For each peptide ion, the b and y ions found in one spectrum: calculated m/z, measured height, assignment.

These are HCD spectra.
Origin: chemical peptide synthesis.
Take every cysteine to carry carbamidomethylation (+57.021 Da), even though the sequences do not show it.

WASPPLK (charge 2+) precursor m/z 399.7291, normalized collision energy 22
147.11|15.0 <y1>
227.65|1.0 <y4++>
258.12|35.0 <b2>
260.20|3.0 <y2>
271.17|2.0 <y5++>
345.16|7.0 <b3>
357.25|10.0 <y3>
454.30|53.0 <y4>
539.26|1.0 <b5>
541.33|100.0 <y5>
612.37|93.0 <y6>
652.35|2.0 <b6>

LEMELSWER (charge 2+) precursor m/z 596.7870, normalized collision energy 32
175.12|12.0 <y1>
243.13|70.0 <b2>
304.16|5.0 <y2>
374.17|9.0 <b3>
475.72|2.0 <y7++>
490.24|11.0 <y3>
503.22|5.0 <b4>
577.27|46.0 <y4>
690.36|48.0 <y5>
819.40|43.0 <y6>
950.44|100.0 <y7>
1079.48|19.0 <y8>

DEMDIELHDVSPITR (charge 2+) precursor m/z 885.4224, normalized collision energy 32
175.12|12.0 <y1>
245.08|55.0 <b2>
276.17|4.0 <y2>
376.12|15.0 <b3>
462.75|26.0 <y8++>
486.30|23.0 <y4>
491.14|57.0 <b4>
519.29|11.0 <y9++>
573.34|35.0 <y5>
583.81|10.0 <y10++>
604.23|15.0 <b5>
640.35|22.0 <y11++>
672.40|47.0 <y6>
697.87|13.0 <y12++>
733.27|17.0 <b6>
763.39|18.0 <y13++>
787.43|63.0 <y7>
827.91|9.0 <y14++>
846.35|5.0 <b7>
924.49|100.0 <y8>
983.41|8.0 <b8>
1037.57|58.0 <y9>
1098.44|15.0 <b9>
1166.62|66.0 <y10>
1197.51|7.0 <b10>
1279.70|15.0 <y11>
1284.54|4.0 <b11>
1394.73|15.0 <y12>
1525.77|5.0 <y13>

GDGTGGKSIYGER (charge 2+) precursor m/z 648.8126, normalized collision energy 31
173.06|6.0 <b2>
175.12|19.0 <y1>
230.08|10.0 <b3>
361.18|14.0 <y3>
445.17|5.0 <b6>
455.24|7.0 <y8++>
483.75|27.0 <y9++>
524.25|20.0 <y4>
534.28|18.0 <y10++>
562.79|100.0 <y11++>
620.30|15.0 <y12++>
637.33|17.0 <y5>
660.29|4.0 <b8>
724.36|65.0 <y6>
773.38|6.0 <b9>
852.46|20.0 <y7>
909.48|22.0 <y8>
966.50|46.0 <y9>

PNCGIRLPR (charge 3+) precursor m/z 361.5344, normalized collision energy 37
136.59|1.0 <y2++>
175.12|85.0 <y1>
193.13|1.0 <y3++>
212.10|12.0 <b2>
271.18|10.0 <y4++>
272.17|100.0 <y2>
327.72|18.0 <y5++>
349.67|4.0 <b6++>
356.23|31.0 <y6++>
372.13|3.0 <b3>
385.26|65.0 <y3>
429.16|4.0 <b4>
436.25|36.0 <y7++>
493.27|86.0 <y8++>
541.36|2.0 <y4>
711.46|3.0 <y6>